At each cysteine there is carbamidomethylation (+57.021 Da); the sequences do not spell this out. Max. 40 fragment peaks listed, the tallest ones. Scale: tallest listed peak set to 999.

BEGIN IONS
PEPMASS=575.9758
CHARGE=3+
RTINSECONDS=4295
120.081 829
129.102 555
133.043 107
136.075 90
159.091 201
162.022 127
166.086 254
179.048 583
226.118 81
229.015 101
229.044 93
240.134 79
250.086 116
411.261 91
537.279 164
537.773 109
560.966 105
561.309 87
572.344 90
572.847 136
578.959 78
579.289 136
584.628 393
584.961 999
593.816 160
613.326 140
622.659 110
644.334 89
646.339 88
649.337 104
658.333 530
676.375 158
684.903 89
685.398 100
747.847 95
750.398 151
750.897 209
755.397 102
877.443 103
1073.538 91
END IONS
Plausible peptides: {"KRWIGSETDLEPPVV": 0.90}
Modifications: none; Matched intensity: 20%; Bonds covered: 4 of 14; Source protein: Protein phosphatase 1 regulatory subunit 12A (PPP1R12A, O14974); Protein's organism: Homo sapiens; Neutral mass: 1724.906 Da; Stretches of unproven order: K1-D9
What each peak is:
mz,ion
658.333,b11++
159.091,imm. W
537.279,b9++
593.816,b10++
750.398,y7-H2O
649.337,b11-H2O++
755.397,b13++
1073.538,b9
411.261,y4

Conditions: Taxon: Homo sapiens. The sample: material: frontal cortex; clinical group: Alzheimer's disease. Digestion: Lys-N. Fragmentation by HCD; spectra measured on Orbitrap Eclipse.